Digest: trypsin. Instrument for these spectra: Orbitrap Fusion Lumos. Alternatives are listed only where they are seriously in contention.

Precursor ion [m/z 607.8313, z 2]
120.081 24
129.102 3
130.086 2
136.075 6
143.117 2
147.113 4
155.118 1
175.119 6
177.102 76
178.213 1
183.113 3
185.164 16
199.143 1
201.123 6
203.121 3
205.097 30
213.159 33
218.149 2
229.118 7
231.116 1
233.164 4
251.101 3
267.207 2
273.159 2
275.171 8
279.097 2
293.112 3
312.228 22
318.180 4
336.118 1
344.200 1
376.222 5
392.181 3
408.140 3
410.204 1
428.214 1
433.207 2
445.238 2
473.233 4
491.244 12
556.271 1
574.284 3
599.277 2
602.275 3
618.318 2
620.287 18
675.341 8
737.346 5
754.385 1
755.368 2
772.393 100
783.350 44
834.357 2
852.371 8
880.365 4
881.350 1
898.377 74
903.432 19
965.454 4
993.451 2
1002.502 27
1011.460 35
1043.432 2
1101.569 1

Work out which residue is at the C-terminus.
Residue: arginine (R).

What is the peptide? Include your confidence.
IVVMPGGGITDR, confident, 99%

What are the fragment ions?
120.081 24 none
129.102 3 none
130.086 2 none
136.075 6 none
143.117 2 none
147.113 4 none
155.118 1 none
175.119 6 y1
177.102 76 none
178.213 1 none
183.113 3 none
185.164 16 a2
199.143 1 none
201.123 6 none
203.121 3 none
205.097 30 none
213.159 33 b2
218.149 2 none
229.118 7 none
231.116 1 none
233.164 4 none
251.101 3 none
267.207 2 none
273.159 2 none
275.171 8 none
279.097 2 none
293.112 3 none
312.228 22 b3
318.180 4 none
336.118 1 none
344.200 1 none
376.222 5 none
392.181 3 none
408.140 3 none
410.204 1 none
428.214 1 none
433.207 2 none
445.238 2 none
473.233 4 none
491.244 12 none
556.271 1 none
574.284 3 none
599.277 2 none
602.275 3 none
618.318 2 y6
620.287 18 none
675.341 8 y7
737.346 5 none
754.385 1 y8-H2O
755.368 2 y8-NH3
772.393 100 y8
783.350 44 none
834.357 2 none
852.371 8 none
880.365 4 none
881.350 1 none
898.377 74 none
903.432 19 y9
965.454 4 none
993.451 2 none
1002.502 27 y10
1011.460 35 none
1043.432 2 none
1101.569 1 y11

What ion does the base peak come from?
m/z 772.393 = y8; the last 8 residues (PGGGITDR), charge 1+.